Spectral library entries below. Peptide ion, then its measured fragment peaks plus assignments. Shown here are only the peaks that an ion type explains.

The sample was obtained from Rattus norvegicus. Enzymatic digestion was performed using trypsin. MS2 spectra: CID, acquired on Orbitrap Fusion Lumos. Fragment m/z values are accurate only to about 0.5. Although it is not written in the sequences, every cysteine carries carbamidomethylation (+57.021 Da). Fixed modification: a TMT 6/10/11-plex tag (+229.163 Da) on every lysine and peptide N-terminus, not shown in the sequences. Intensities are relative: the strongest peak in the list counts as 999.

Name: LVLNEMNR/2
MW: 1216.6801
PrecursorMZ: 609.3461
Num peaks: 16
315.16 63 a1+
343.21 253 b1+
414.38 48 a2+
420.20 265 y3+
442.37 120 b2+
549.30 60 y4+
555.35 159 b3+
600.49 999 parent-H2O++
646.30 426 y5-NH3+
669.44 158 b4+
770.48 121 a5+
776.33 203 y6+
798.52 405 b5+
875.41 492 y7+
929.59 104 b6+
1043.58 191 b7+
Estimated confidence: 0.99

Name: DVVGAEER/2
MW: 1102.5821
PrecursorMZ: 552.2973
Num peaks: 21
175.16 141 y1+
286.13 55 y2-H2O+
287.19 55 y2-NH3+
304.15 671 y2+
345.16 166 b1+
380.17 33 y7++
416.26 62 a2+
444.22 114 b2+
445.15 12 b2+ M+1
504.15 23 y4+
515.26 37 a3+
561.28 64 y5+
600.31 85 b4+
660.31 107 y6+
671.39 216 b5+
672.28 19 b5+ M+1
759.36 187 y7+
772.42 68 a6+
800.41 999 b6+
801.34 45 b6+ M+1
929.44 285 b7+
Estimated confidence: 0.99

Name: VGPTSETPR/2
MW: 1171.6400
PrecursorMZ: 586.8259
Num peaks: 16
175.11 40 y1+
255.10 73 y2-NH3+
272.14 98 y2+
301.25 87 a1+
329.23 166 b1+
373.22 215 y3+
386.24 71 b2+
577.84 999 parent-H2O++
787.37 88 y7+
800.43 374 b6+
801.50 39 b6+ M+1
844.38 406 y8+
873.48 41 a7+
883.41 47 b7-H2O+
901.47 276 b7+
998.44 116 b8+
Estimated confidence: 0.95

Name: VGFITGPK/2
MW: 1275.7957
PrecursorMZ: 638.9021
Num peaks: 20
301.23 183 a1+
329.22 331 b1+
376.30 544 y1+
377.25 86 y1+ M+1
386.22 167 b2+
473.35 493 y2+
505.30 221 a3+
530.34 618 y3+
533.33 843 b3+
613.51 76 y4-H2O+
629.94 783 parent-H2O++
631.38 902 y4+
646.36 308 b4+
719.43 88 a5+
744.46 391 y5+
747.45 382 b5+
804.49 417 b6+
891.50 184 y6+
948.56 999 y7+
949.38 83 y7+ M+1
Estimated confidence: 0.99

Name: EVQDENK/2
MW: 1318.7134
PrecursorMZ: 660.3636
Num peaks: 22
331.27 104 a1+
359.19 350 b1+
376.32 122 y1+
430.22 88 a2+
458.23 298 b2+
490.29 298 y2+
558.36 39 a3+
586.30 155 b3+
619.34 911 y3+
620.38 64 y3+ M+1
651.54 882 parent-H2O++
701.37 999 b4+
702.19 73 b4+ M+1
734.40 187 y4+
830.36 212 b5+
831.32 41 b5+ M+1
844.42 152 y5-H2O+
862.47 306 y5+
944.42 133 b6+
945.39 57 b6+ M+1
961.53 359 y6+
962.48 147 y6+ M+1
Estimated confidence: 0.99